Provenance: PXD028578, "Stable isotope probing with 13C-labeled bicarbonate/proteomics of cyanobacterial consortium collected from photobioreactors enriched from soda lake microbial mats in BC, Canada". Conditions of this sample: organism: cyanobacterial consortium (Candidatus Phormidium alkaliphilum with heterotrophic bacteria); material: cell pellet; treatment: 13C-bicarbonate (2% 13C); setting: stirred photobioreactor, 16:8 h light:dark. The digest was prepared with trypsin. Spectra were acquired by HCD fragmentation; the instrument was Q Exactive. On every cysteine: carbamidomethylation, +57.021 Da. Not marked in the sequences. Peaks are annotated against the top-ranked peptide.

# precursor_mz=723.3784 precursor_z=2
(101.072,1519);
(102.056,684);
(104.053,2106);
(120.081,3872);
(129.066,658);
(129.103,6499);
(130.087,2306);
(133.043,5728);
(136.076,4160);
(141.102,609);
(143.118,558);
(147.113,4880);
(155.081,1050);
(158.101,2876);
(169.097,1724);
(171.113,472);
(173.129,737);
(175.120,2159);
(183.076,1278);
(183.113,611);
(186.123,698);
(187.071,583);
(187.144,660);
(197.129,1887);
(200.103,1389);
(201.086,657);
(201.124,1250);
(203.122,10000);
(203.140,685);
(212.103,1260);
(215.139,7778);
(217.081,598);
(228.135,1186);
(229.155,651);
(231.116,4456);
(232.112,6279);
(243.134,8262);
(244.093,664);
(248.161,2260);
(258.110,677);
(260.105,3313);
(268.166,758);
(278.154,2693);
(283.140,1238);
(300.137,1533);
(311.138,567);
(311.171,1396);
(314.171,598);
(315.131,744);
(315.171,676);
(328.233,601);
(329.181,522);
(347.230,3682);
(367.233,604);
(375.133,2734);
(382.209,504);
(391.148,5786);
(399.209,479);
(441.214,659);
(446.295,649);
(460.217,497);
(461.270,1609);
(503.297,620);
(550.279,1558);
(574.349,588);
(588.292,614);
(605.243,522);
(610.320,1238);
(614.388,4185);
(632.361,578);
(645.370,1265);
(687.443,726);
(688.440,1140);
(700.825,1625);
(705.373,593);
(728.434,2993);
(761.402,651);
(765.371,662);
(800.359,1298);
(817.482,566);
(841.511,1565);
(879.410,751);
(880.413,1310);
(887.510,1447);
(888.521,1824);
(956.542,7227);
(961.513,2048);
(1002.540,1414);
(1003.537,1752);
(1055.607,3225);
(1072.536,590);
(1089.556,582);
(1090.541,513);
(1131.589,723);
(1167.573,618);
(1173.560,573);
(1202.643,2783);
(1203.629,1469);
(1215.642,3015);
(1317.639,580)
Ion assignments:
147.113: y1+ +K
248.161: y2+ +T
347.230: y3+ +V
446.295: y4+ +V
614.388: y6+ +PA
728.434: y7+ +N
841.511: y8+ +I
956.542: y9+ +D
1055.607: y10+ +V
1215.642: y11+ +C
231.116: b2+ +MV
391.148: b3+ +C
605.243: b5+ +VD
129.103: y1-H2O+
130.087: y1-NH3+
203.122: a2+
268.166: internal-PAV
283.140: internal-NPA
367.233: internal-PAVV
375.133: internal-CVD
382.209: internal-NPAV
104.053: imm. M
133.043: imm. C(cam)
ID: MVCVDINPAVVTK
Reliability: 0.99
Mods: only the fixed ones | Molecular formula: C62H108N16O19S2 | Monoisotopic mass: 1444.7418 Da | Mass error: +0.3 ppm | Share of listed intensity explained: 42% | Observed mass: 1444.742 Da | Order not shown by the fragments: M1-V2, P8-A9